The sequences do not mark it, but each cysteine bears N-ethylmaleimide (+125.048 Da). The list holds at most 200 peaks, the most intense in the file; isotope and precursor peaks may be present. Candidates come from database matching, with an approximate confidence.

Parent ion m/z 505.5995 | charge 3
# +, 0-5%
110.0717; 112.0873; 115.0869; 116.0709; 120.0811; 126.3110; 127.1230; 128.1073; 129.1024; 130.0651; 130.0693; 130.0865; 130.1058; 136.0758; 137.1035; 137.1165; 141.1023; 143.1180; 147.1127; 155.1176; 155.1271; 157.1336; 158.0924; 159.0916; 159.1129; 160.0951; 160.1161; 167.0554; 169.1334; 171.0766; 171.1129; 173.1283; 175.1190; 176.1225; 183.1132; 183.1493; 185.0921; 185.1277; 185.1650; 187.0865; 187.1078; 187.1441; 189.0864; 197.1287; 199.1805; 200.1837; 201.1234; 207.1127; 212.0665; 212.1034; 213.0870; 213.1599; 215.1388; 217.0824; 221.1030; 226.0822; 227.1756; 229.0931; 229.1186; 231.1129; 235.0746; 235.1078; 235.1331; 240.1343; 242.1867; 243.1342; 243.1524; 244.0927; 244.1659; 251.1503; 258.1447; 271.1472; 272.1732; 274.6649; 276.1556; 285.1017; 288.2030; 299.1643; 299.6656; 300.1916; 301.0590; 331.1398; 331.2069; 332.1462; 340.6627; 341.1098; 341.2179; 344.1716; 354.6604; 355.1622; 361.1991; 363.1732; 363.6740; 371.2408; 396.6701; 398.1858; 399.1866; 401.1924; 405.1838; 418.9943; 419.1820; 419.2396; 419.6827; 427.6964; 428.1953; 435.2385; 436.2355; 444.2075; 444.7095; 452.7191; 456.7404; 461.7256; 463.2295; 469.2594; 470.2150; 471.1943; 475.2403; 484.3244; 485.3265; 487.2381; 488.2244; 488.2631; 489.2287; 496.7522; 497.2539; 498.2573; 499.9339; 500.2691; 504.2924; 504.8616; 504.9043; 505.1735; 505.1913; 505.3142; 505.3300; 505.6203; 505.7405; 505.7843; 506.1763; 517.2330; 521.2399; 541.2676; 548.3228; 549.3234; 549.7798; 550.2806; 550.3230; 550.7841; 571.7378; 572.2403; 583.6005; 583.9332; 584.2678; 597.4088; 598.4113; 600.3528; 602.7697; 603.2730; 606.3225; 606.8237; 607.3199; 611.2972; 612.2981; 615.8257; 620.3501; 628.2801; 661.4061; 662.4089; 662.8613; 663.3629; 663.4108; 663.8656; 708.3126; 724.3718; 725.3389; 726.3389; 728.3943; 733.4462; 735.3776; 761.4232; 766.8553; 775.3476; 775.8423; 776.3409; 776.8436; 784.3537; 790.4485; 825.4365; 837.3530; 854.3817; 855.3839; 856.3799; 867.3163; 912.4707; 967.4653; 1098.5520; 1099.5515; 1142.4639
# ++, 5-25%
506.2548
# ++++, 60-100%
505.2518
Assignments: 548.3228 (y4), 175.1190 (y1), 661.4061 (y5), 484.3244 (y4-CH4SO), 435.2385 (y3), 597.4088 (y5-CH4SO), 497.2539 (b4), 854.3817 (b7), 549.3234 (y4 isotope), 725.3389 (b6), 398.1858 (b3), 611.2972 (b5), 110.0717 (imm(H)), 285.1017 (b2), 662.4089 (y5 isotope), 288.2030 (y2), 371.2408 (y3-CH4SO), 158.0924 (y1-NH3), 485.3265 (y4-CH4SO isotope), 855.3839 (b7 isotope), 363.1732 (b6 2+), 419.1820 (b7-NH3 2+), 427.6964 (b7 2+), 354.6604 (b6-NH3 2+), 598.4113 (y5-CH4SO isotope), 726.3389 (b6 isotope), 274.6649 (y4 2+), 837.3530 (b7-NH3), 550.3230 (y4 2nd isotope), 790.4485 (y6), 612.2981 (b5 isotope), 498.2573 (b4 isotope), 663.4108 (y5 2nd isotope), 399.1866 (b3 isotope), 221.1030 (b2-CH4SO), 112.0873 (imm(R-NH3)), 856.3799 (b7 2nd isotope), 419.6827 (b7-NH3 2+ isotope), 176.1225 (y1 isotope), 967.4653 (b8), 428.1953 (b7 2+ isotope), 469.2594 (a4), 708.3126 (b6-NH3), 355.1622 (b6-NH3 2+ isotope), 363.6740 (b6 2+ isotope), 331.2069 (y5 2+)
Proposed peptide: M[+15.9949]HLVNNELLM[+15.9949]LR (prob. 0.99)
Mods: oxidation on M1 and oxidation on M10
Elemental formula: C64H111N19O19S2
Calculated monoisotopic mass: 1513.7745 Da
Mass error: +1.4 ppm
Intensity explained: 14%
Backbone bonds with an ion: 10 of 11
Protein match: Abnormal oocyte (ao, Q9VKM4)
Organism: Drosophila melanogaster
Precursor neutral mass: 1513.777 Da

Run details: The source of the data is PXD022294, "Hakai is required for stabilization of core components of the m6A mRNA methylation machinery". The sample comes from Drosophila melanogaster. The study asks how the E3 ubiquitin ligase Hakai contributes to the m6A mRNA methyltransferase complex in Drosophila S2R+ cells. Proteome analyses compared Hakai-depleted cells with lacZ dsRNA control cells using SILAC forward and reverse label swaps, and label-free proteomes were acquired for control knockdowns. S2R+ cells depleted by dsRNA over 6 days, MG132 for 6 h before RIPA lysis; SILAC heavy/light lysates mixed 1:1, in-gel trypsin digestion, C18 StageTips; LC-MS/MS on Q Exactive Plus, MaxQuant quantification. Conditions of this sample: strain: S2R+; material: cells; silac mix: Hakai knockdown (heavy) vs lacZ control knockdown (light), forward. Protein digestion was performed with trypsin. Which instrument and fragmentation? Q Exactive Plus and HCD.